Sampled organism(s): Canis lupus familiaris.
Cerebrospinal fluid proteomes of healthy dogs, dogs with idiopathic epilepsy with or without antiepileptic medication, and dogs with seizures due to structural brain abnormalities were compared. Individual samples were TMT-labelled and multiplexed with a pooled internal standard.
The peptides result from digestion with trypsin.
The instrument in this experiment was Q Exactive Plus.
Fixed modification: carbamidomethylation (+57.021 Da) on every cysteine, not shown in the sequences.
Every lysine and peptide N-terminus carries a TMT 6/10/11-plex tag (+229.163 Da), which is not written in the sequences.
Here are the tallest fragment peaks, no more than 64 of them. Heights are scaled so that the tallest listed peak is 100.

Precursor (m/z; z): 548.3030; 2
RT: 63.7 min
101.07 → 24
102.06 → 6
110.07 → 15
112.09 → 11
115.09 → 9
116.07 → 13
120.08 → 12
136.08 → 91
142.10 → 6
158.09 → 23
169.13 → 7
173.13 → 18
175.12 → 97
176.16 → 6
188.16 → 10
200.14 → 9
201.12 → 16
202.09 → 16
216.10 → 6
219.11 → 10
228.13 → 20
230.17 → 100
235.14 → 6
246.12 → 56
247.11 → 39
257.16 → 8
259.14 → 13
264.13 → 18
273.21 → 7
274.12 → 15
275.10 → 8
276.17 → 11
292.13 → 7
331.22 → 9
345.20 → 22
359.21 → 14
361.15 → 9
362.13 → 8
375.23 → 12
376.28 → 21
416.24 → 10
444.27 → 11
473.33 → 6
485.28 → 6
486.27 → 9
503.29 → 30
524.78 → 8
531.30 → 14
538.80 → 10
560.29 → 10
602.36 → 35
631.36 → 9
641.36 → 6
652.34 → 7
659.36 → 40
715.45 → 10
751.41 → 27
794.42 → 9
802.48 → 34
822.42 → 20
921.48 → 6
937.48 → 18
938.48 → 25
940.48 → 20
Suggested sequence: DVSQYVR (0.99)
Molecular formula: C45[13C]4H79N12[15N]O15
Monoisotopic mass: 1094.5923 Da
Cleavages seen: 6 of 6
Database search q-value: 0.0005
Observed mass: 1094.591 Da
Order not shown by the fragments: none
Peaks accounted for:
- imm. Q, 101.07
- imm. R-NH3, 112.09
- imm. Y, 136.08
- y1-NH3, 158.09
- y1, 175.12
- tag ion, 230.17
- y2-NH3, 257.16
- b1, 345.20
- b2, 444.27
- b3, 531.30
- a4, 631.36
- y5, 652.34
- b4, 659.36
- y6, 751.41
- a5, 794.42
- b5, 822.42
- b6, 921.48